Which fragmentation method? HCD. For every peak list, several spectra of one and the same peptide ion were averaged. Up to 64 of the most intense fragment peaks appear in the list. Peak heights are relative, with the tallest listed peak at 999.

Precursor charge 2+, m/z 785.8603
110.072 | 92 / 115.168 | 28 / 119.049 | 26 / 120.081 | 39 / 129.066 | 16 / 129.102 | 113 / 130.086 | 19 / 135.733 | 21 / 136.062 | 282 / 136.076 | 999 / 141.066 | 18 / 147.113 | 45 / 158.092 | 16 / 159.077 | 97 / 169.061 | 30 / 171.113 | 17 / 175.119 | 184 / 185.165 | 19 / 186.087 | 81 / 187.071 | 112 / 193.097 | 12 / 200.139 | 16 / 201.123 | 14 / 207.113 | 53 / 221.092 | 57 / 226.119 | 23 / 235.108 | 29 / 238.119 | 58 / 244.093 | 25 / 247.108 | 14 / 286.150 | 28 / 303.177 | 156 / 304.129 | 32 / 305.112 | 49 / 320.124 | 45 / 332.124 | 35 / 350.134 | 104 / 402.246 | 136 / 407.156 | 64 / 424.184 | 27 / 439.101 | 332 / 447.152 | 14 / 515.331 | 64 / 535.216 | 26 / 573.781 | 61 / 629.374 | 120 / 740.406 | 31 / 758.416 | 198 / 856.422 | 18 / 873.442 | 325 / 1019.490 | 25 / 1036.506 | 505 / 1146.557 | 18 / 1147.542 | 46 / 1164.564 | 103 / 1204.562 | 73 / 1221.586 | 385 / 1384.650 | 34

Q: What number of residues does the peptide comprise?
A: Its length is 13 residues.

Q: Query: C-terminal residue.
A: R = arginine.

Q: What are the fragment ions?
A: 175.119 [y_1 +R], 303.177 [y_2 +Q], 402.246 [y_3 +V], 515.331 [y_4 +L], 629.374 [y_5 +N], 758.416 [y_6 +E], 873.442 [y_7 +D], 1036.506 [y_8 +Y], 1164.564 [y_9 +Q], 1221.586 [y_10 +G], 1384.650 [y_11 +Y], 187.071 [b_2 +DA], 350.134 [b_3 +Y], 407.156 [b_4 +G], 535.216 [b_5 +Q], 158.092 [y_1-NH3], 286.150 [y_2-NH3], 740.406 [y_6-H2O], 856.422 [y_7-NH3], 1146.557 [y_9-H2O], 1147.542 [y_9-NH3], 573.781 [y_9-H2O++], 1204.562 [y_10-NH3], 169.061 [b_2-H2O], 332.124 [b_3-H2O], 159.077 [a_2], 186.087 [int GQ], 193.097 [int YG-CO], 207.113 [int AY-CO], 221.092 [int YG], 235.108 [int AY], 244.093 [int EN], 136.076 [immonium Y]

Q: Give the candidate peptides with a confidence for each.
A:
#1 DAYGQYDENLVQR (99%)